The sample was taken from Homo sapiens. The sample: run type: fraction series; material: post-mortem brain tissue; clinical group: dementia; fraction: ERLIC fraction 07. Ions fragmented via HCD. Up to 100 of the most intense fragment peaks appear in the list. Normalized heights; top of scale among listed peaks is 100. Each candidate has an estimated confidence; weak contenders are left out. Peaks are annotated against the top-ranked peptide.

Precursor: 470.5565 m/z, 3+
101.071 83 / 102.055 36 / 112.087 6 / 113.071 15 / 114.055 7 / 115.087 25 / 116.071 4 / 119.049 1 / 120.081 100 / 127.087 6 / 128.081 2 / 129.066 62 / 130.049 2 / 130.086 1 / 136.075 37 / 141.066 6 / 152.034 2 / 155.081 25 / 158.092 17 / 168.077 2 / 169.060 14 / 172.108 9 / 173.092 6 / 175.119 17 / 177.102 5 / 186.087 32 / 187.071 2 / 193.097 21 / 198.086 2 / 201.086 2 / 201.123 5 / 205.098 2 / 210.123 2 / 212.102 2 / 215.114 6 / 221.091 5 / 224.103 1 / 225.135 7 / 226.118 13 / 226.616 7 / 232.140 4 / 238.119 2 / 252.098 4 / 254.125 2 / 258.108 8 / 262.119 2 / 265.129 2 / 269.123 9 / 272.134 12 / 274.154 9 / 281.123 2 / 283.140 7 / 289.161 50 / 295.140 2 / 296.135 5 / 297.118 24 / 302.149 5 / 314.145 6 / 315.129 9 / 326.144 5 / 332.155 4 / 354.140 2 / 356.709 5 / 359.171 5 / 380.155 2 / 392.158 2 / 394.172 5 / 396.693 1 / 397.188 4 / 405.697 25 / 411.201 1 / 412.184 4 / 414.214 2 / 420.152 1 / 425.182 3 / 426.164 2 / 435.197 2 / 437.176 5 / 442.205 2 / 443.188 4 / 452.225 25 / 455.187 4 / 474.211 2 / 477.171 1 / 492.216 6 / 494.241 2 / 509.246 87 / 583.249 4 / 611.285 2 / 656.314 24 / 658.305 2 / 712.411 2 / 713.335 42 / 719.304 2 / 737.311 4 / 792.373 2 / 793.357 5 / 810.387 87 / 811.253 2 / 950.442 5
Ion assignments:
  175.12 y1
  232.14 y2
  289.16 y3
  452.23 y4
  226.62 y4^2
  509.25 y5
  656.31 y6
  713.34 y7
  810.39 y8
  405.70 y8^2
  129.07 b2
  258.11 b3
  315.13 b4
  443.19 b5
  158.09 y1-NH3
  215.11 y2-NH3
  272.13 y3-NH3
  435.20 y4-NH3
  492.22 y5-NH3
  793.36 y8-NH3
  397.19 y8-NH3^2
  950.44 y9-NH3
  297.12 b4-H2O
  425.18 b5-H2O
  426.16 b5-NH3
  583.25 b6-NH3
  442.21 b9-H2O^2
  101.07 a2
  127.09 PG-CO internal
  155.08 PG internal
  169.06 EG-H2O internal
  173.09 AE-CO internal
  177.10 GF-CO internal
  186.09 GQ internal
  187.07 EG internal
  193.10 GY-CO internal
  201.09 AE internal
  205.10 GF internal
  221.09 GY internal
  262.12 GFG internal
  302.15 PGF internal
  359.17 PGFG internal
  102.06 imm(E)
  112.09 imm(R-NH3)
  120.08 imm(F)
  136.08 imm(Y)
Peptide: GAEGQR[+0.9840]PGFGYGGR
Certainty: very high
Other possibilities: none found
Mods: citrullination on R6; Calculated mass: 1408.6484 Da; Error: -0.5 ppm; Cleavages seen: 12 of 13; Measured neutral mass: 1408.648 Da; Order not fixed by the main ion series: G1-A2